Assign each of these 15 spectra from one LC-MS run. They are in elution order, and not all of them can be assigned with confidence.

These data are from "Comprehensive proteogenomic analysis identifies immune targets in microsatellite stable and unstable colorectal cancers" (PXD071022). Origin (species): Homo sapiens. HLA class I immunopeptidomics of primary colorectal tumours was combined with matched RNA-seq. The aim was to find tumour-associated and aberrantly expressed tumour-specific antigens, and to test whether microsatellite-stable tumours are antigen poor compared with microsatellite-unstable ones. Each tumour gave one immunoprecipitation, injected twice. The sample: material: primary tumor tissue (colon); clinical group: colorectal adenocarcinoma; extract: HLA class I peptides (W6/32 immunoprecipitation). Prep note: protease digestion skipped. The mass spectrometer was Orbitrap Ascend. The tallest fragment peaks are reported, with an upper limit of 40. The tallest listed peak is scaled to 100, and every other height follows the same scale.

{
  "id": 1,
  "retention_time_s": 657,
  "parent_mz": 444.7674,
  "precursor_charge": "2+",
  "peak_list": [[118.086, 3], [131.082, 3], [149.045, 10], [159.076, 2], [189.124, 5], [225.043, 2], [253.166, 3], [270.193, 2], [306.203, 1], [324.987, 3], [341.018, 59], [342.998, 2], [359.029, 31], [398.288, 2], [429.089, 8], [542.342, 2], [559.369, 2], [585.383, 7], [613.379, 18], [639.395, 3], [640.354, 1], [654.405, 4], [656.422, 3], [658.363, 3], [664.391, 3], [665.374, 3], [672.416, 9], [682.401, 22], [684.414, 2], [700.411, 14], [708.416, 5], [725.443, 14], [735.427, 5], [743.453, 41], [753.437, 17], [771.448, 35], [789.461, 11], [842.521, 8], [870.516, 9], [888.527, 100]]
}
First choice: IRKSGASAV
Certainty: 0.99
Monoisotopic mass: 887.5189 Da; Precursor error: +1.6 ppm; Intensity explained: 59%; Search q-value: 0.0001; Protein's organism: Homo sapiens
Peak labels: 118.09 = y1; 189.12 = y2; 270.19 = b2; 398.29 = b3; 542.34 = b5; 613.38 = b6; 700.41 = b7; 771.45 = b8; 253.17 = b2-NH3; 682.40 = b7-H2O; 753.44 = b8-H2O; 585.38 = a6; 672.42 = a7; 743.45 = a8; 888.53 = precursor

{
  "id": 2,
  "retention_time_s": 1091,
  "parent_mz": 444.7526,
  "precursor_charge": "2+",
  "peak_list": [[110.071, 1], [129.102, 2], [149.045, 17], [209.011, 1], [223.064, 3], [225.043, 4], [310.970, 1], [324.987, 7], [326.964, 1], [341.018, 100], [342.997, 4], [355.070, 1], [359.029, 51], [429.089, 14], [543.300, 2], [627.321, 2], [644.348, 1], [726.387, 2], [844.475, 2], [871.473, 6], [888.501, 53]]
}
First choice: KSKPGAAMV
Certainty: 0.60
Peak labels: 888.50 = precursor

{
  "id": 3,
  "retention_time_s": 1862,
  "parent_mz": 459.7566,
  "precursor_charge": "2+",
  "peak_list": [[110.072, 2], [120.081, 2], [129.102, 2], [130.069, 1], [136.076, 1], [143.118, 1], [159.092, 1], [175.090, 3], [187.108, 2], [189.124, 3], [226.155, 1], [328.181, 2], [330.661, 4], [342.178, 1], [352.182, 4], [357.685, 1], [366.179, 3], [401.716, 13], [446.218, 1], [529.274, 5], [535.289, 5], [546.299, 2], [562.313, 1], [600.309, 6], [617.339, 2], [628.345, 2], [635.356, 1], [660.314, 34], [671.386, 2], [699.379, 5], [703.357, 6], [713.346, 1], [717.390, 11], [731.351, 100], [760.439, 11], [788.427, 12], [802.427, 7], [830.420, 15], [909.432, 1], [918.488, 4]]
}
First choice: GTPKPPGPPA
Certainty: 0.90
Monoisotopic mass: 917.4971 Da; Precursor error: +1.7 ppm; Intensity explained: 8%; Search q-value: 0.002; Protein's organism: Homo sapiens
Peak labels: 187.11 = y2; 535.29 = y6; 760.44 = y8; 635.36 = b7; 617.34 = b7-H2O
Probable co-eluting peptide: MASRVDAVA/2 at m/z 460.24, with 189.12 = y2; 446.22 = b4; 660.31 = b6; 717.39 = y7; 731.35 = b7; 788.43 = y8; 830.42 = b8

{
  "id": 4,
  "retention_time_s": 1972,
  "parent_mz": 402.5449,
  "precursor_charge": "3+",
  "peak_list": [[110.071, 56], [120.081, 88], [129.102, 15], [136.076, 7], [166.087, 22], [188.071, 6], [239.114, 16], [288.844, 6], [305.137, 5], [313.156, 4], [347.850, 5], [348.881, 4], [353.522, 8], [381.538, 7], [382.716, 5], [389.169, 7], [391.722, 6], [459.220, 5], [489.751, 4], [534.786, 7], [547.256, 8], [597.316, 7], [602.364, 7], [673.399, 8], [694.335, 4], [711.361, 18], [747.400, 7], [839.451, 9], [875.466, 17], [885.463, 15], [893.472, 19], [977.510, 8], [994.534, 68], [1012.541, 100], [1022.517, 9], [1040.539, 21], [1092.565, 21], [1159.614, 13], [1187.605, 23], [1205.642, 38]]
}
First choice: HTQKNRQFF
Certainty: 0.99
Monoisotopic mass: 1204.6101 Da; Precursor error: +2.3 ppm; Intensity explained: 56%; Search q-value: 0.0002; Protein's organism: Homo sapiens
Peak labels: 166.09 = y1; 313.16 = y2; 597.32 = y4; 711.36 = y5; 839.45 = y6; 534.79 = y8²⁺; 239.11 = b2; 893.47 = b7; 1040.54 = b8; 694.34 = y5-NH3; 747.40 = b6-H2O; 875.47 = b7-H2O; 1012.54 = a8; 110.07 = immonium H; 120.08 = immonium F

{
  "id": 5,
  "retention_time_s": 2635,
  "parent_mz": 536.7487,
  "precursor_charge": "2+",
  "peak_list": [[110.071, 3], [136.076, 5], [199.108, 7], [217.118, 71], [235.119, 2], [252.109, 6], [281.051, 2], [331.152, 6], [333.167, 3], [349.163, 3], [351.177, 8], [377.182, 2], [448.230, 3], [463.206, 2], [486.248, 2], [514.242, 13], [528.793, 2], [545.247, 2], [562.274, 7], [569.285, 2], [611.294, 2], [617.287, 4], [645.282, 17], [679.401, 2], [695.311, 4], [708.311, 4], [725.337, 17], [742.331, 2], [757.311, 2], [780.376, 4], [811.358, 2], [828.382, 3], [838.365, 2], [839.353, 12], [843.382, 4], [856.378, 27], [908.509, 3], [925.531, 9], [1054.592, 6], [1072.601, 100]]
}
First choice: NPHNVYMPT
Certainty: 0.99
Monoisotopic mass: 1071.4808 Da; Precursor error: +1.9 ppm; Intensity explained: 57%; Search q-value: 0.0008; Protein's organism: Homo sapiens
Peak labels: 217.12 = y2; 349.16 = b3; 463.21 = b4; 562.27 = b5; 725.34 = b6; 856.38 = b7; 199.11 = y2-H2O; 843.38 = y7-H2O; 331.15 = b3-H2O; 545.25 = b5-NH3; 708.31 = b6-NH3; 838.37 = b7-H2O; 839.35 = b7-NH3; 828.38 = a7; 235.12 = int. PH; 252.11 = int. HN; 351.18 = int. HNV; 377.18 = int. NVY; 448.23 = int. PHNV; 514.24 = int. HNVY; 611.29 = int. PHNVY; 742.33 = int. PHNVYM; 110.07 = immonium H; 136.08 = immonium Y

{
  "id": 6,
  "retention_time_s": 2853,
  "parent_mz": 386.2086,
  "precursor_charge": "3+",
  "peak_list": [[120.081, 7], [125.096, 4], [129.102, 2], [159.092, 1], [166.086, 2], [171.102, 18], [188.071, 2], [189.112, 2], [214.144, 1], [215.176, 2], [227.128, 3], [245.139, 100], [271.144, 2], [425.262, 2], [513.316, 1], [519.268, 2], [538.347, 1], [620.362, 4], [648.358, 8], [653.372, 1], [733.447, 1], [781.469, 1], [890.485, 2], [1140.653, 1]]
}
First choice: ISRPGHIETF
Certainty: 0.90
Monoisotopic mass: 1155.6037 Da; Precursor error: +0.3 ppm; Intensity explained: 13%; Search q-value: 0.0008; Protein's organism: Homo sapiens
Peak labels: 166.09 = y1; 648.36 = b6; 890.49 = b8; 620.36 = a6; 120.08 = immonium F

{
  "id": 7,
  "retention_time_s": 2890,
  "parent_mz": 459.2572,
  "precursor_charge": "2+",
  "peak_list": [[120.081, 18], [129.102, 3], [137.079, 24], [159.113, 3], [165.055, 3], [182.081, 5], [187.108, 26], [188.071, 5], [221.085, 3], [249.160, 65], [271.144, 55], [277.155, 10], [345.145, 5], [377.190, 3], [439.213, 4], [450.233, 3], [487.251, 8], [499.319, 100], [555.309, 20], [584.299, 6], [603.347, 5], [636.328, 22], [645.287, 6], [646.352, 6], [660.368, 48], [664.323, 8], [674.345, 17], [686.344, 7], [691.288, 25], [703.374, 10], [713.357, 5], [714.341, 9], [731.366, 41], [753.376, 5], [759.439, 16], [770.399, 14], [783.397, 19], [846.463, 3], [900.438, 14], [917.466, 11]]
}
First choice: ASVGDRVTI
Certainty: 0.90
Monoisotopic mass: 916.4978 Da; Precursor error: +2.2 ppm; Intensity explained: 11%; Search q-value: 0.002
Peak labels: 603.35 = y5; 660.37 = y6; 759.44 = y7; 846.46 = y8

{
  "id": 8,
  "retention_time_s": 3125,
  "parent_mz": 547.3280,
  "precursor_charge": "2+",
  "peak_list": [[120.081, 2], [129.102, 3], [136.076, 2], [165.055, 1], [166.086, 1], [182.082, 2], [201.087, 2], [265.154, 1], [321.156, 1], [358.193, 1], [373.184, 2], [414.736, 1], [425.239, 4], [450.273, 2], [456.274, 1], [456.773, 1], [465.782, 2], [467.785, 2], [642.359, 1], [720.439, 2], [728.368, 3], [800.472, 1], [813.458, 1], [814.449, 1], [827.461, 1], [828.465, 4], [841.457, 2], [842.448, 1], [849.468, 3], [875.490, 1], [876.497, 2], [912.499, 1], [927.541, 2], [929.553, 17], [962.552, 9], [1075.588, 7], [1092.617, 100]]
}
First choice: KRHDIAQLI
Certainty: 0.90
Monoisotopic mass: 1092.6404 Da; Precursor error: +1.0 ppm; Intensity explained: 9%; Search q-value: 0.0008; Protein's organism: Homo sapiens
Peak labels: 849.47 = b7; 425.24 = b7²⁺; 962.55 = b8

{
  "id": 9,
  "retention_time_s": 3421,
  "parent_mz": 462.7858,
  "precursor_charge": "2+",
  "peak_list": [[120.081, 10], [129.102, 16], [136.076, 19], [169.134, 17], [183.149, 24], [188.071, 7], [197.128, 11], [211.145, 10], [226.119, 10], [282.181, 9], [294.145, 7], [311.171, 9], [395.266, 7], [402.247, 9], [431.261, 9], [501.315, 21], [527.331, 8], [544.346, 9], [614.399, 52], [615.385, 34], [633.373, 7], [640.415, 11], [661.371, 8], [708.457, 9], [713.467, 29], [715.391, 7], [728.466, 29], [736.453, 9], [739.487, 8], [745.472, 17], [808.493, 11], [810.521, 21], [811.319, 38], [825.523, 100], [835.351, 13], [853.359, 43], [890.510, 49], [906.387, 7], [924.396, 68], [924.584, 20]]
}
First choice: NPVLVRGIG
Certainty: 0.99
Monoisotopic mass: 923.5553 Da; Precursor error: +1.9 ppm; Intensity explained: 21%; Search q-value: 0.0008; Protein's organism: Homo sapiens
Peak labels: 402.25 = y4; 501.32 = y5; 614.40 = y6; 713.47 = y7; 810.52 = y8; 311.17 = b3; 736.45 = b7; 294.15 = b3-NH3; 708.46 = a7
Probable co-eluting peptide: VPLAIVNKA/2 at m/z 462.80, with 197.13 = b2; 431.26 = y4; 544.35 = y5; 615.39 = y6; 728.47 = y7; 825.52 = y8

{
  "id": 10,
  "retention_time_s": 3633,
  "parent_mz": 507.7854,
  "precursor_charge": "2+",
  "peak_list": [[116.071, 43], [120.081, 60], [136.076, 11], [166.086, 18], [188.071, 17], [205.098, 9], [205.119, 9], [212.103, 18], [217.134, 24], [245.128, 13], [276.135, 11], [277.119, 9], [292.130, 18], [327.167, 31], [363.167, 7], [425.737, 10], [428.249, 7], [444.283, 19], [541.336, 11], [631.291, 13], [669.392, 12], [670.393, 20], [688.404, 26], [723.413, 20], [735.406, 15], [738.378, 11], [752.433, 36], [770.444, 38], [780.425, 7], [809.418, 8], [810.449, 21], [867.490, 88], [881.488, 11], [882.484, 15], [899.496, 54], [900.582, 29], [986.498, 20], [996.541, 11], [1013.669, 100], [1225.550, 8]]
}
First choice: FPTTKIPNP
Certainty: 0.99
Monoisotopic mass: 1013.5546 Da; Precursor error: +1.6 ppm; Intensity explained: 57%; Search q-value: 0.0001; Protein's organism: Homo sapiens
Peak labels: 116.07 = y1; 327.17 = y3; 669.39 = y6; 770.44 = y7; 867.49 = y8; 245.13 = b2; 688.40 = b6; 899.50 = b8; 212.10 = y2-H2O; 752.43 = y7-H2O; 425.74 = y8-NH3²⁺; 670.39 = b6-H2O; 881.49 = b8-H2O; 217.13 = a2; 428.25 = int. PTTK; 444.28 = int. TTKI; 541.34 = int. PTTKI; 120.08 = immonium F

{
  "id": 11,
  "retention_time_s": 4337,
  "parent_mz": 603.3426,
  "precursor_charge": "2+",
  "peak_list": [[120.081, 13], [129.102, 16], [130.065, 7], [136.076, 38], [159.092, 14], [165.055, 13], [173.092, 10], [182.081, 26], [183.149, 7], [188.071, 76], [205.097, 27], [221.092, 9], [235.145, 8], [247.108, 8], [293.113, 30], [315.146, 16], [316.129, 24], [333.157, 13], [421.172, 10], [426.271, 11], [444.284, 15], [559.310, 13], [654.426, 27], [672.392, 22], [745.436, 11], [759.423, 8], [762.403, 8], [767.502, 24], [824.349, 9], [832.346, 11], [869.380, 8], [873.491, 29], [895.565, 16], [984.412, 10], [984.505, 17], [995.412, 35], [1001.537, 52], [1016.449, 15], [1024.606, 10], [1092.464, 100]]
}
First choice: KTLTPIIQEY
Certainty: 0.99
Monoisotopic mass: 1204.6703 Da; Precursor error: +0.3 ppm; Intensity explained: 26%; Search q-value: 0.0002; Protein's organism: Homo sapiens
Peak labels: 182.08 = y1; 762.40 = y6; 444.28 = b4; 654.43 = b6; 767.50 = b7; 895.57 = b8; 1024.61 = b9; 293.11 = y2-H2O; 421.17 = y3-H2O; 426.27 = b4-H2O; 136.08 = immonium Y

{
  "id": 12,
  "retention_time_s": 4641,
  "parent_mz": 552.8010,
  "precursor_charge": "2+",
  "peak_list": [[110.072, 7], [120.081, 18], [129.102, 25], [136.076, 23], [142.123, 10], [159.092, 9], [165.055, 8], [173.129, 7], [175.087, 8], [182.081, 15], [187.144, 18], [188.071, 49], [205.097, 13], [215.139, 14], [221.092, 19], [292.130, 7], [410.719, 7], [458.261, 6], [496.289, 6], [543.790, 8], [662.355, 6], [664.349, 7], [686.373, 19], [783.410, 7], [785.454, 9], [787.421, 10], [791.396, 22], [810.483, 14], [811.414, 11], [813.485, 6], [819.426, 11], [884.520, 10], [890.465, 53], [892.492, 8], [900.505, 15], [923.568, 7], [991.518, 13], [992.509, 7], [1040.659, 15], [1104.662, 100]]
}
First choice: LTVEKSELW
Certainty: 0.99
Monoisotopic mass: 1103.5863 Da; Precursor error: +1.1 ppm; Intensity explained: 29%; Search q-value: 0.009; Protein's organism: Homo sapiens
Peak labels: 205.10 = y1; 662.36 = y5; 791.40 = y6; 890.47 = y7; 991.52 = y8; 215.14 = b2; 787.42 = b7; 900.51 = b8; 187.14 = a2; 458.26 = int. TVEK; 159.09 = immonium W

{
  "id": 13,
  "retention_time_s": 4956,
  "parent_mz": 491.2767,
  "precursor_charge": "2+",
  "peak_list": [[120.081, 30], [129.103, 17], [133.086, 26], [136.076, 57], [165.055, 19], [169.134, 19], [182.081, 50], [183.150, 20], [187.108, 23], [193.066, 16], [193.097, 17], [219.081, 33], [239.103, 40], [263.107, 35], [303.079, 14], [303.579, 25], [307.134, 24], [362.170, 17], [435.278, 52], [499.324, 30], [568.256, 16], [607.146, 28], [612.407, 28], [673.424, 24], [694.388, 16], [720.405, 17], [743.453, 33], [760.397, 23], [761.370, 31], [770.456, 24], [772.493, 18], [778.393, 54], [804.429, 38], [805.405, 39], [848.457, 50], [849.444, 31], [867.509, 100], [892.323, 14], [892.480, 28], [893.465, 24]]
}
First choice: KSLGIIMGY
Certainty: 0.99
Monoisotopic mass: 980.5365 Da; Precursor error: +2.4 ppm; Intensity explained: 20%; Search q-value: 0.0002; Protein's organism: Homo sapiens
Peak labels: 182.08 = y1; 239.10 = y2; 499.32 = b5; 612.41 = b6; 743.45 = b7; 136.08 = immonium Y

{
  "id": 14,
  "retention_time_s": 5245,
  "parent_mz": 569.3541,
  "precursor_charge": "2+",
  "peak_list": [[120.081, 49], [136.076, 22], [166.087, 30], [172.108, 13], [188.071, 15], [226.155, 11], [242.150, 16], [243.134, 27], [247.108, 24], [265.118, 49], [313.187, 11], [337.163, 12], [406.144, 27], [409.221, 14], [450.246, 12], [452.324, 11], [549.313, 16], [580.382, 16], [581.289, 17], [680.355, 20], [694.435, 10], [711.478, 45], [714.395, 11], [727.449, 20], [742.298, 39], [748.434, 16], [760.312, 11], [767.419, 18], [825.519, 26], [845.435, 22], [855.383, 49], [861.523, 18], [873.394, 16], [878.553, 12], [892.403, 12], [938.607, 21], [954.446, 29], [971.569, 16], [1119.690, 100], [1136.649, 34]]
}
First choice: QAINPKLLQL
Certainty: 0.90
Monoisotopic mass: 1136.6917 Da; Precursor error: +1.7 ppm; Intensity explained: 26%; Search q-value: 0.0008; Protein's organism: Homo sapiens
Peak labels: 711.48 = y6; 825.52 = y7; 938.61 = y8; 313.19 = b3; 878.55 = b8; 242.15 = y2-H2O; 243.13 = y2-NH3; 409.22 = b4-H2O; 748.43 = b7-NH3; 861.52 = b8-NH3; 172.11 = a2; 452.32 = int. PKLL; 580.38 = int. PKLLQ
Probable co-eluting peptide: EYMAQHLVF/2 at m/z 569.27, with 166.09 = y1; 714.40 = y6; 760.31 = b6; 845.44 = y7; 873.39 = b7

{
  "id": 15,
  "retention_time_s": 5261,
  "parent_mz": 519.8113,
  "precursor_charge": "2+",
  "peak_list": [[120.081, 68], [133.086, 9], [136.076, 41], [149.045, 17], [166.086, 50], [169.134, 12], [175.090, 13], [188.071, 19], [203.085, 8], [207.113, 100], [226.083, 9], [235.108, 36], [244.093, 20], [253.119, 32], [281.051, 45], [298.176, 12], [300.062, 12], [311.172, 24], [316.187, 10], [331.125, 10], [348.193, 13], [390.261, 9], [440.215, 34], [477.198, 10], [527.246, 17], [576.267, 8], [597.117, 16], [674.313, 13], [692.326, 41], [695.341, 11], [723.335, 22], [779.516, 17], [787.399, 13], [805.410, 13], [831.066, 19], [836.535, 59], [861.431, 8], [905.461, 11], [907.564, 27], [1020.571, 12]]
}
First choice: MAGPLRAPLL
Certainty: 0.90
Monoisotopic mass: 1037.6056 Da; Precursor error: +2.4 ppm; Intensity explained: 12%; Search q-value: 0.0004; Protein's organism: Homo sapiens
Peak labels: 779.52 = y7; 390.26 = y7²⁺; 836.54 = y8; 203.09 = b2; 175.09 = a2
Probable co-eluting peptide: AYLPVNESF/2 at m/z 520.26, with 166.09 = y1; 235.11 = b2; 253.12 = y2; 348.19 = b3; 692.33 = y6; 787.40 = b7; 805.41 = y7